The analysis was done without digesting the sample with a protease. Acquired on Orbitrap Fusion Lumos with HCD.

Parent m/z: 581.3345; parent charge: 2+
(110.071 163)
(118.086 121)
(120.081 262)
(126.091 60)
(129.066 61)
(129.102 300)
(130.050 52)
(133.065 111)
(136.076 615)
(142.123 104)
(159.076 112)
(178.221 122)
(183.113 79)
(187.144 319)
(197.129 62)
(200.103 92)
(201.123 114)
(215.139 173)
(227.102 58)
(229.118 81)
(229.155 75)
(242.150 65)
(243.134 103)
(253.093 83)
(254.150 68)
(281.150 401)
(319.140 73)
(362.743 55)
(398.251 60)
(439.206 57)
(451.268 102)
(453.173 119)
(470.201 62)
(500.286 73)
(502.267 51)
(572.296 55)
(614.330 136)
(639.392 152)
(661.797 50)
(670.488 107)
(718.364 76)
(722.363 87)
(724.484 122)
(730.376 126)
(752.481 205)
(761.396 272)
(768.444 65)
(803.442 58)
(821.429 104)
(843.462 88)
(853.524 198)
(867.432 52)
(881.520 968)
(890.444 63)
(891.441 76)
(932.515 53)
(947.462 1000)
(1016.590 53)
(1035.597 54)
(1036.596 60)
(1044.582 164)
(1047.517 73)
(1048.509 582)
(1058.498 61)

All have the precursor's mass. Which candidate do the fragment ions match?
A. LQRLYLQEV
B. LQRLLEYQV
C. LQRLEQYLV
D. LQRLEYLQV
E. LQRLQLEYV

Candidate E.

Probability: 0.99
Annotated peaks: 118.086 y1, 136.076 imm. Y, 242.150 b2, 281.150 y2, 398.251 b3, 639.392 b5, 724.484 a6, 752.481 b6, 853.524 a7, 881.520 b7, 1016.590 a8, 1044.582 b8